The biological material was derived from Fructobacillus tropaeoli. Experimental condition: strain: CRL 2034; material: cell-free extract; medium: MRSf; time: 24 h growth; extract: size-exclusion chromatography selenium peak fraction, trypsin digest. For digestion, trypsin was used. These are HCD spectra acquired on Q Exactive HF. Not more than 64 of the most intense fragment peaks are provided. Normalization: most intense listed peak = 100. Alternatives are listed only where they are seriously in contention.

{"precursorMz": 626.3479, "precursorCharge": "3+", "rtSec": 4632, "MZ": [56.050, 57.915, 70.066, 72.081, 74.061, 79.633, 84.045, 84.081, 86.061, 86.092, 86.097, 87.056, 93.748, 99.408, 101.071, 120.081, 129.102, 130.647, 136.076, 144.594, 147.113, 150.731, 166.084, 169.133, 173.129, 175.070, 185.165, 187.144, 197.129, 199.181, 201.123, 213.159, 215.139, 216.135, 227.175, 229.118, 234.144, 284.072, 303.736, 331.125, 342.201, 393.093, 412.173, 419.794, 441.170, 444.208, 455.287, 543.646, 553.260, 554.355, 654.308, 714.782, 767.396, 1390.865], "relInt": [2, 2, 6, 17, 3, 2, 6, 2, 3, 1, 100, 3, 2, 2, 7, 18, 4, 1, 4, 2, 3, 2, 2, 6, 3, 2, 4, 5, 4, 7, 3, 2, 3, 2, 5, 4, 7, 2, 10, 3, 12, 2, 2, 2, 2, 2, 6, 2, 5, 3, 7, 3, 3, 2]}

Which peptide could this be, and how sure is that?
LDLIIVSDQLLTGFDSK (confidence 0.98)

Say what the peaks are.
72.081 = immonium V; 74.061 = y1²⁺; 84.045 = immonium Q-NH3; 84.081 = immonium K-NH3; 86.097 = immonium L/I; 101.071 = immonium Q; 120.081 = immonium F; 129.102 = y1-H2O; 147.113 = y1; 166.084 = y3-H2O²⁺; 185.165 = internal-IV-CO; 187.144 = internal-LT-CO; 197.129 = internal-LT-H2O; 199.181 = internal-LI-CO; 201.123 = a2; 213.159 = internal-IV; 215.139 = internal-LT; 216.135 = y2-H2O; 227.175 = internal-LI; 229.118 = b2; 234.144 = y2; 331.125 = internal-SDQ; 342.201 = b3; 444.208 = internal-SDQL; 455.287 = b4; 553.260 = y5; 654.308 = y6; 767.396 = y7

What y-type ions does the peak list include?
y1, y2, y5, y6 and y7.